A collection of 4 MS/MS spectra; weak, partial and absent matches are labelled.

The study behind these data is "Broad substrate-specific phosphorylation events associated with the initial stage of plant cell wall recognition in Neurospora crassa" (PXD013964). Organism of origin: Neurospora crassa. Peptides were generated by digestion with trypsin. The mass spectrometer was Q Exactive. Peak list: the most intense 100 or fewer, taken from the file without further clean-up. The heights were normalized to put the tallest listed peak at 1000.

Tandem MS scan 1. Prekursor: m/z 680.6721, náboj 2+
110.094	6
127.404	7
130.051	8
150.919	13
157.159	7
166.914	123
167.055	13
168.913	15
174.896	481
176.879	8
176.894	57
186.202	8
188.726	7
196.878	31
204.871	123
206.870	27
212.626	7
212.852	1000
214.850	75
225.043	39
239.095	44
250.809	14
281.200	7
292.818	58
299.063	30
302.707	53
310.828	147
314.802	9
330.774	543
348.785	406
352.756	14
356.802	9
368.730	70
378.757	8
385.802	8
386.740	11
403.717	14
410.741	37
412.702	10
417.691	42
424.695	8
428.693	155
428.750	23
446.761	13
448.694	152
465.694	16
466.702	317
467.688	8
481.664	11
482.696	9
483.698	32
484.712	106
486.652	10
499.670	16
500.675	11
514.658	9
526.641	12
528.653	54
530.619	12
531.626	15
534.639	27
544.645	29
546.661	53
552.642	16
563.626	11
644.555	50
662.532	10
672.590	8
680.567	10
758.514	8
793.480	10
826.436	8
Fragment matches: no assignments
ID: unassigned

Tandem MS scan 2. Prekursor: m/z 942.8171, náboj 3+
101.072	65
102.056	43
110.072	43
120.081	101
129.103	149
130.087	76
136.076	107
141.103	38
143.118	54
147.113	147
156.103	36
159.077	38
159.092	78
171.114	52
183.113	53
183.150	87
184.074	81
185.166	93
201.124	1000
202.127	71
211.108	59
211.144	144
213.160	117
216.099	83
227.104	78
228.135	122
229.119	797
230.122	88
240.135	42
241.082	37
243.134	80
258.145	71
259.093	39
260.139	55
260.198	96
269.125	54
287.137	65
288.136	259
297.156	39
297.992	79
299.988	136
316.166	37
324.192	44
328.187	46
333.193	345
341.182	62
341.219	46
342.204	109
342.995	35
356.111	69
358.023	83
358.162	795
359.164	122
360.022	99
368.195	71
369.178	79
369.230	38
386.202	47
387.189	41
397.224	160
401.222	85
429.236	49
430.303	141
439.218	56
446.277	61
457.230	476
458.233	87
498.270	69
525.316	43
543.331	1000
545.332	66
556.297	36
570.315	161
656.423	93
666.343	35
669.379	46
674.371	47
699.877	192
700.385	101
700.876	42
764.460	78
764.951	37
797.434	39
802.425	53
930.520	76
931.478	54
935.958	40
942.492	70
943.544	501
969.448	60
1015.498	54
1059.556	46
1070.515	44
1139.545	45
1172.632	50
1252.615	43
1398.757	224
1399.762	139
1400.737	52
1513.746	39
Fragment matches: no assignments
ID: none found

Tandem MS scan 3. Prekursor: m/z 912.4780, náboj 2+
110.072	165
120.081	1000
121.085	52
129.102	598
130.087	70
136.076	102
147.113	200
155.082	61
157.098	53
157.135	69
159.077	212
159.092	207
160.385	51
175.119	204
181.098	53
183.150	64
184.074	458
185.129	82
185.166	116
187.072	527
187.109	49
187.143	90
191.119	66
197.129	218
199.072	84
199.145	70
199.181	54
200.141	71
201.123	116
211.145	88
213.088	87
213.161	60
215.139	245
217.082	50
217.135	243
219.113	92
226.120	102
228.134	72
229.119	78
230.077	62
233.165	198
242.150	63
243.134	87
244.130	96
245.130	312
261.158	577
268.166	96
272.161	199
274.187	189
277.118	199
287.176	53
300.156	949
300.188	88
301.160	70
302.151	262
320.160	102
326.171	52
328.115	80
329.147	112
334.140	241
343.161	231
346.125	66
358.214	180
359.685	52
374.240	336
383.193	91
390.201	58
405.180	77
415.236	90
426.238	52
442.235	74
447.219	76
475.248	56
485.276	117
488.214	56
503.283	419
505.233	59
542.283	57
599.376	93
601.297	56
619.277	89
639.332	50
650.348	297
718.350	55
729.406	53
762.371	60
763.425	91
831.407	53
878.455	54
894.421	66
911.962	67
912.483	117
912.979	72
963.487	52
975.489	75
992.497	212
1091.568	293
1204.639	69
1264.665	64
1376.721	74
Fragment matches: no assignments
ID: no peptide assigned

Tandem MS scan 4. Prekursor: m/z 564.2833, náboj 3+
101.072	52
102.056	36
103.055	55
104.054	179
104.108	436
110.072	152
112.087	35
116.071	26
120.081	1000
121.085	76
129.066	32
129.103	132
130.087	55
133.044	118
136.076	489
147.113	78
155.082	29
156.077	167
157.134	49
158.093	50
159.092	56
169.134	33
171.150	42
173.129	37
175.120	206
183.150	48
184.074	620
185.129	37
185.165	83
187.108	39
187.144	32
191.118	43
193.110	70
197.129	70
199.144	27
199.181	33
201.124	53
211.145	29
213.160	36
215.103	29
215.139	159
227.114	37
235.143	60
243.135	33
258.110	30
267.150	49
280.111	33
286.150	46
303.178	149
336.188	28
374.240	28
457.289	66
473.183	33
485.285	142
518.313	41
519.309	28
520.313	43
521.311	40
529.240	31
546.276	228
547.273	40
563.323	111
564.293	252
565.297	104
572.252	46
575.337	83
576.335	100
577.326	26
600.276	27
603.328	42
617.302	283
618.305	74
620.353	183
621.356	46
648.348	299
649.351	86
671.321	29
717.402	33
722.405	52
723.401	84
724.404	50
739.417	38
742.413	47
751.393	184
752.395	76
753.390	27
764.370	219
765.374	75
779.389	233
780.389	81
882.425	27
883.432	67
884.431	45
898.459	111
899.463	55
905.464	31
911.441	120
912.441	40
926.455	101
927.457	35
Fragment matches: no assignments
ID: no reliable match